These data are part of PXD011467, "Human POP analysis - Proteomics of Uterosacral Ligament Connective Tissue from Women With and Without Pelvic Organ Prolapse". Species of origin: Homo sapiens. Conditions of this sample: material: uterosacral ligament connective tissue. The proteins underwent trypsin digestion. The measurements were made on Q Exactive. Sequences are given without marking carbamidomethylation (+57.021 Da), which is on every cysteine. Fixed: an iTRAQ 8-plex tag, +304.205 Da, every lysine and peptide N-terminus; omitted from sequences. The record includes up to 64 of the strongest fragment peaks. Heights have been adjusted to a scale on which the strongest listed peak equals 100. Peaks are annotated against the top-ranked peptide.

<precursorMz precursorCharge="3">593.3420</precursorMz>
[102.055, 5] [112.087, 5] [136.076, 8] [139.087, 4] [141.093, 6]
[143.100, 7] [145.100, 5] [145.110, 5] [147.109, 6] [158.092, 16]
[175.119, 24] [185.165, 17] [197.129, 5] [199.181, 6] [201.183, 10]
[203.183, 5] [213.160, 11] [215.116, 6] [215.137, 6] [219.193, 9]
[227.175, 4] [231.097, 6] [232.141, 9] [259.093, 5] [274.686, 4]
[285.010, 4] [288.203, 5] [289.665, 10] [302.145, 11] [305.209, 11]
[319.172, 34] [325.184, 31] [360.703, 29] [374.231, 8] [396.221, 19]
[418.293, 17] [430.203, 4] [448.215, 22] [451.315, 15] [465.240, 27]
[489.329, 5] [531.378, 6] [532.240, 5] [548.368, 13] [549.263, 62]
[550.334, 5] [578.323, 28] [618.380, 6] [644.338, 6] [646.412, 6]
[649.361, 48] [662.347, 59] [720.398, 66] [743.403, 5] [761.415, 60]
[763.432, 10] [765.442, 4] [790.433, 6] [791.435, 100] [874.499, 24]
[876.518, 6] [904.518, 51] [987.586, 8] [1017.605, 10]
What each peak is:
175.12	y_1+
232.14	y_2+
319.17	y_3+
448.22	y_4+
549.26	y_5+
662.35	y_6+
761.42	y_7+
874.50	y_8+
987.59	y_9+
465.24	b_1+
578.32	b_2+
649.36	b_3+
720.40	b_4+
791.44	b_5+
904.52	b_6+
1017.61	b_7+
158.09	y_1-NH3+
215.12	y_2-NH3+
302.15	y_3-NH3+
430.20	y_4-H2O+
532.24	y_5-NH3+
644.34	y_6-H2O+
743.40	y_7-H2O+
550.33	a_2+
185.17	int. IV-CO
197.13	int. LT-H2O
199.18	int. LI-CO
213.16	int. IV
215.14	int. LT
227.18	int. LI
231.10	int. TE
102.06	imm E
112.09	imm R-NH3
Best match: CLAAALIVLTESGR (99%)
Modified residues: only the fixed ones
Calculated mass: 1777.0075 Da
Precursor mass error: -1.8 ppm
Bond coverage: 13 of 13
Measured neutral mass: 1777.004 Da
Order taken from the database: none